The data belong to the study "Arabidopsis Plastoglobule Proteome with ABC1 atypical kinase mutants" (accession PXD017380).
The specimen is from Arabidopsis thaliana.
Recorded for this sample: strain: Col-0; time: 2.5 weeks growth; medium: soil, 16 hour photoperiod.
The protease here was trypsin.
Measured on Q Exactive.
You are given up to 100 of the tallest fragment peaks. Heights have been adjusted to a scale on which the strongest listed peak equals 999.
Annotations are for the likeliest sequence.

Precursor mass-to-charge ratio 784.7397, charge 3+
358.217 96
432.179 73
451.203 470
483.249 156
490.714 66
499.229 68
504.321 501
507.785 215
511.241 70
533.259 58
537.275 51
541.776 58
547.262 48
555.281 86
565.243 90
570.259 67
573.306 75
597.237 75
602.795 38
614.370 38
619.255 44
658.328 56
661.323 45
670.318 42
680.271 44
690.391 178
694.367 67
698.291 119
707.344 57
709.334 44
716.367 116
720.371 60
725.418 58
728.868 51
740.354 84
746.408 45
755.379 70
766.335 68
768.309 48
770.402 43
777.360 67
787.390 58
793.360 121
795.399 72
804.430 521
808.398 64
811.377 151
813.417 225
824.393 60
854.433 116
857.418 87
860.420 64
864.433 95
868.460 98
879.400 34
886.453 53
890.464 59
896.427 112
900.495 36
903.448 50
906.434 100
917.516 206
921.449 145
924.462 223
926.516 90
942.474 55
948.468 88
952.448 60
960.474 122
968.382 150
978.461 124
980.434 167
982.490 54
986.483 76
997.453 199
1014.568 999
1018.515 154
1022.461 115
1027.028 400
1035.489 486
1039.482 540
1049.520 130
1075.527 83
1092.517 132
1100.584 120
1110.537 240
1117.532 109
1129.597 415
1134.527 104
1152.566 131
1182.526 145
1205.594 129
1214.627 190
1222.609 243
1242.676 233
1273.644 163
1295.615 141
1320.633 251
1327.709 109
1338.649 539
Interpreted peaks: int. PFI = 358.217; b9-NH3^2 = 490.714; b9^2 = 499.229; y4 = 504.321; y9^2 = 507.785; b10-NH3^2 = 547.262; b12-NH3^2 = 661.323; y6 = 690.391; y7 = 804.430; b16^2 = 860.420; y8-NH3 = 900.495; y8 = 917.516; b9-NH3 = 980.434; b9 = 997.453; y9 = 1014.568; y19-NH3^2 = 1018.515; y19^2 = 1027.028; b10-H2O = 1092.517; b10 = 1110.537; y10 = 1129.597; y11 = 1242.676; b12-H2O = 1320.633; b12 = 1338.649
Sequence: WIGSSNHNTLLDPLNGEPFIK
Chance of being right: 99%
Modifications: none
Error: +2.7 ppm
Cleavages seen: 10 of 20
Stretches of unproven order: W1-I2, G3-T9, P18-K21